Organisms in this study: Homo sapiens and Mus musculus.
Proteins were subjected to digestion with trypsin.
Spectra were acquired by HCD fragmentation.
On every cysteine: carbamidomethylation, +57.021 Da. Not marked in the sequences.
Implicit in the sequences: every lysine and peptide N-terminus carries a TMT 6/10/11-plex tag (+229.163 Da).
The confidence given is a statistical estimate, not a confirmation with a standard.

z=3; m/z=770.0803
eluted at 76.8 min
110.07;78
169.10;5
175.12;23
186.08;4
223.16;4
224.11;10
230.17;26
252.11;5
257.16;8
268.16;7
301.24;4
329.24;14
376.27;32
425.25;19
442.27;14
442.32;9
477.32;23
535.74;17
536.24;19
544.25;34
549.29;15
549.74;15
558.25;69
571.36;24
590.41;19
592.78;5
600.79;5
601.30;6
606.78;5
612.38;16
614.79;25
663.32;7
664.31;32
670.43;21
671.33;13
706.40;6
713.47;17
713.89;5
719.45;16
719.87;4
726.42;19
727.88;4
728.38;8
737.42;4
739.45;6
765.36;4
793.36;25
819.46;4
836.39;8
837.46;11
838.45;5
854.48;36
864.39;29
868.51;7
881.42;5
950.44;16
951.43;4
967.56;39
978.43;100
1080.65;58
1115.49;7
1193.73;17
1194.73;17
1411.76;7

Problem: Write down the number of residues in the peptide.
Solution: A total of 19 residues.

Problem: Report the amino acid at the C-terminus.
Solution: R, arginine.

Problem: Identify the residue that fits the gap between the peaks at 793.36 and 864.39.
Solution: The spacing comes out at 71.03. That corresponds to alanine (A), residue mass 71.04.

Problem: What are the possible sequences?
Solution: {"GFDDEANHLLLQNGLPAVR": 0.99}

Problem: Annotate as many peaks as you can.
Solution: 978.43 (b7), 110.07 (imm(H)), 558.25 (b8++), 1080.65 (y10), 967.56 (y9), 854.48 (y8), 664.31 (b4), 864.39 (b6), 230.17 (tag ion), 614.79 (b9++), 793.36 (b5), 477.32 (int(HLLL)), 175.12 (y1), 425.25 (y4-NH3), 726.42 (y7), 1194.73 (y11 isotope), 1193.73 (y11), 950.44 (a7), 612.38 (y6), 549.74 (b8-NH3++), 549.29 (b3), 442.27 (y4), 671.33 (b10++), 837.46 (y8-NH3), 224.11 (int(NH-CO)), 257.16 (y2-NH3), 836.39 (a6), 268.16 (int(GLP)), 1115.49 (b8), 252.11 (int(NH)), 169.10 (int(PA)), 765.36 (a5), 727.88 (b11++)

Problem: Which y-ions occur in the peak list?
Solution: y1, y4, y6, y7, y8, y9, y10 and y11.

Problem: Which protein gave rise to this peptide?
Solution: T-complex protein 1 subunit epsilon (Cct5, P80316, Mus musculus), residues 305 to 323.